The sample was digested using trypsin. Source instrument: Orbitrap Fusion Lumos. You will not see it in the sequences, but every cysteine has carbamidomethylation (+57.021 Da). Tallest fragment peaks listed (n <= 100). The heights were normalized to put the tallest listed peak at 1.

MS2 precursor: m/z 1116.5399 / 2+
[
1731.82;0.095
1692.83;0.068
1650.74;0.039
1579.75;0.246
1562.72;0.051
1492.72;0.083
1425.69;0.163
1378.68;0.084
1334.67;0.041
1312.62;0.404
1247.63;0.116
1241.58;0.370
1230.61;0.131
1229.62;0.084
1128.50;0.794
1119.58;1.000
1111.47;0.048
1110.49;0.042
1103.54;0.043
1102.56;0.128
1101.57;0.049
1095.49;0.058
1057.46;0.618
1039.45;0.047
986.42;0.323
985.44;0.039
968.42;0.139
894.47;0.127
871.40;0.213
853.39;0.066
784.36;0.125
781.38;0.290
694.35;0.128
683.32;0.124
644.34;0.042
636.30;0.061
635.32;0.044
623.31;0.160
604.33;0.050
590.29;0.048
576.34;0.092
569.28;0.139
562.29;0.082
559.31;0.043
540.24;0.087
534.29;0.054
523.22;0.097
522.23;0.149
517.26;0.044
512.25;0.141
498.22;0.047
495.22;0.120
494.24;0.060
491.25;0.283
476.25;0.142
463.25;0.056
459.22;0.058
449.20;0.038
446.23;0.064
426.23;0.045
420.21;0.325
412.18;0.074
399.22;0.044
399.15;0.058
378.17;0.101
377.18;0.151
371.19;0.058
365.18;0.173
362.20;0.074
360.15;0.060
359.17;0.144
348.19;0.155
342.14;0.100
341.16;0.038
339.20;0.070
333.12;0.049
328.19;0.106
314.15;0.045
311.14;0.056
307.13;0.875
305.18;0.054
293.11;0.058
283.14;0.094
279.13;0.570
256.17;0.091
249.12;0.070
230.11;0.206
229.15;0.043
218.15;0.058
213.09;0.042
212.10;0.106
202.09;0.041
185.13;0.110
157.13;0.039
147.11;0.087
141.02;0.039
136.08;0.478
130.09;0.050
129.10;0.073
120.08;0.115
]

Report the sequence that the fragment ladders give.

For precursor m/z 1116.5399 and charge 2+: neutral mass 2231.065 Da.

The y series is read from the C-terminus and starts from water plus a proton (19.018):
y1 147.11: +128.09 = K
y2 218.15: +71.04 = A
y3 305.18: +87.03 = S
y4 362.20: +57.02 = G
y5 476.25: +114.05 = N
y6 623.31: +147.06 = F
y7 694.35: +71.04 = A
y8 781.38: +87.03 = S
y9 894.47: +113.09 = L/I
y11 1119.58: +225.11 = maybe P + Q; order not shown
y12 1247.63: +128.05 = Q
y13 1378.68: +131.05 = M
y14 1492.72: +114.04 = N
y15 1579.75: +87.03 = S
y16 1692.83: +113.08 = L/I
MH+ minus the last y ion: 539.24 = a stretch of undetermined residues

b series (read from the N-terminus; start 1.007, a proton):
b2 230.11: +229.10 = maybe Q + T; order not shown
b3 377.18: +147.07 = F
b4 540.24: +163.06 = Y
b(n) 985.44: +445.20 = a stretch of undetermined residues

Together the steps give [gap 229.10]FYLSNMQ[gap 225.11]LSAFNGSAK, with each open stretch written as its mass. I and L are not distinguished.

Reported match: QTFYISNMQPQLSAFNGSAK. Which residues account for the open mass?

229.10: QT, 229.106 by calculation
225.11: PQ, 225.111 by calculation
The peptide's calculated mass is 2231.068 Da.

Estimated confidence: very strong
Fragment ions: 1119.58 [y11] | 136.08 [imm. Y] | 781.38 [y8] | 1579.75 [y15] | 230.11 [b2] | 623.31 [y6] | 377.18 [b3] | 522.23 [b4-H2O] | 359.17 [b3-H2O] | 476.25 [y5] | 512.25 [a4] | 968.42 [b8-NH3] | 1230.61 [y12-NH3] | 1102.56 [y11-NH3] | 694.35 [y7] | 894.47 [y9] | 1247.63 [y12] | 120.08 [imm. F] | 212.10 [b2-H2O] | 523.22 [b4-NH3] | 540.24 [b4] | 147.11 [y1] | 1378.68 [y13] | 1229.62 [y12-H2O] | 1492.72 [y14] | 362.20 [y4] | 412.18 [int TFY] | 129.10 [y1-H2O] | 339.20 [int PQL] | 1692.83 [y16] | 636.30 [b5-NH3] | 360.15 [b3-NH3] | 1095.49 [b9-H2O] | 218.15 [y2] | 459.22 [y5-NH3] | 305.18 [y3] | 1562.72 [y15-NH3] | 130.09 [y1-NH3] | 333.12 [int SNM] | 1101.57 [y11-H2O] | 426.23 [int PQLS] | 635.32 [b5-H2O] | 213.09 [b2-NH3] | 644.34 [int PQLSAF] | 985.44 [b8]